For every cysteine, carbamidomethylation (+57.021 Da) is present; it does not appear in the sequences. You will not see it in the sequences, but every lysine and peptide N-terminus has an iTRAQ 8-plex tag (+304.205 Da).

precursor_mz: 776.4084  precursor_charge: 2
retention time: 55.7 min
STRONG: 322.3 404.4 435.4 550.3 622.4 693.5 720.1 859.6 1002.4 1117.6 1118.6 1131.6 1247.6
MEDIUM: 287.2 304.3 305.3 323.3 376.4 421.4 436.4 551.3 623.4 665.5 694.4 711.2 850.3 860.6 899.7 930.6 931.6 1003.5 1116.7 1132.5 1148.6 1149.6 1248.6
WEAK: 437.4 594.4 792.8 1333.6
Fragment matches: 435.4 y3 +FRI, 550.3 y4 +D, 859.6 y7 +PPD, 930.6 y8 +A, 1148.6 y9 +W(diox), 404.4 b1 +V, 622.4 b2 +W(diox), 693.5 b3 +A, 1002.4 b6 +PPD, 1117.6 b7 +D, 711.2 b9++ +FR, 421.4 y7-H2O++, 1131.6 y9-NH3, 376.4 a1, 594.4 a2, 665.5 a3 or y5, 436.4 y3 13C, 551.3 y4 13C, 623.4 b2 13C, 694.4 b3 13C, 860.6 y7 13C, 931.6 y8 13C, 1003.5 b6 13C, 1118.6 b7 13C, 1132.5 y9-NH3 13C, 1149.6 y9 13C
Possible sequences:
1. VW(diox)APPDDFRI: fairly confident
Chemical formula: C65[13C]7H106N17[15N]O20
Calculated monoisotopic mass: 1550.8036 Da
Error: -0.9 ppm
From protein: Large ribosomal subunit protein uL13m (Mrpl13, F7FDQ1)
Position in protein: 169-178
Precursor neutral mass: 1550.802 Da
Residues whose order the peaks leave open: P4-D6, F8-R9

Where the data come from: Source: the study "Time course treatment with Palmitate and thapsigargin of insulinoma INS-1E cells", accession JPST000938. Biological source: Rattus rattus. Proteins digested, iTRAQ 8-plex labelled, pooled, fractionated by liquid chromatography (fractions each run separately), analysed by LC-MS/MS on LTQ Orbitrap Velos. enzyme=trypsin. These are CID spectra acquired on LTQ Orbitrap Velos. Expect fragment mass errors of up to 0.5 m/z.